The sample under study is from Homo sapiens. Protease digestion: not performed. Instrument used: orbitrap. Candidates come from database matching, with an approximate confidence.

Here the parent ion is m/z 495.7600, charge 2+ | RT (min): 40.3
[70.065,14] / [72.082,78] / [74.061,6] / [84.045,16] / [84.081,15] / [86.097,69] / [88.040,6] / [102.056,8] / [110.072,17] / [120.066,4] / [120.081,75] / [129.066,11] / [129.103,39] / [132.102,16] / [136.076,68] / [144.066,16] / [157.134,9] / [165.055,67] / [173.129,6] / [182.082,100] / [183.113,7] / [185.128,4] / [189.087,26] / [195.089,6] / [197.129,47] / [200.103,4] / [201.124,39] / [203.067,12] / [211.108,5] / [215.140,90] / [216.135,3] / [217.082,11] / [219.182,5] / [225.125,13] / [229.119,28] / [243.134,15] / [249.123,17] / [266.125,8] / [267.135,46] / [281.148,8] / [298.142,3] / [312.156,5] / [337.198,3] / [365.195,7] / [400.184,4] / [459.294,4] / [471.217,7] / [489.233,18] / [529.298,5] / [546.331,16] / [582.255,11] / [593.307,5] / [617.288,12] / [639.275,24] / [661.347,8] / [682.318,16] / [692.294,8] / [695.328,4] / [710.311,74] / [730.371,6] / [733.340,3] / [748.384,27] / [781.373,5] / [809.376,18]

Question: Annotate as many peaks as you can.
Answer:
y1 +L: 132.102
y4 +KAQ: 459.294
y5 +S: 546.331
y6 +D: 661.347
y7 +S: 748.384
b2 +EI: 243.134
y5-NH3: 529.298
y7-H2O: 730.371
b2-H2O: 225.125
b3-H2O: 312.156
a1: 102.056
a2: 215.140
imm. E-H2O: 84.045
imm. K-NH3: 84.081
imm. L/I: 86.097
imm. D: 88.040

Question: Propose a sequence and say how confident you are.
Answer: EISDSKAQL [99%]

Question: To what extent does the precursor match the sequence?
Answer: The computed m/z is 495.7587; the error is therefore +2.5 ppm.

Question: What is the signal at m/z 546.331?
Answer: The identity of the m/z 546.331 peak is y5: the last 5 residues (SKAQL), charge 1+.

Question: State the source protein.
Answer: Vacuolar protein sorting-associated protein 35 (VPS35, Q96QK1), residues 617 to 625.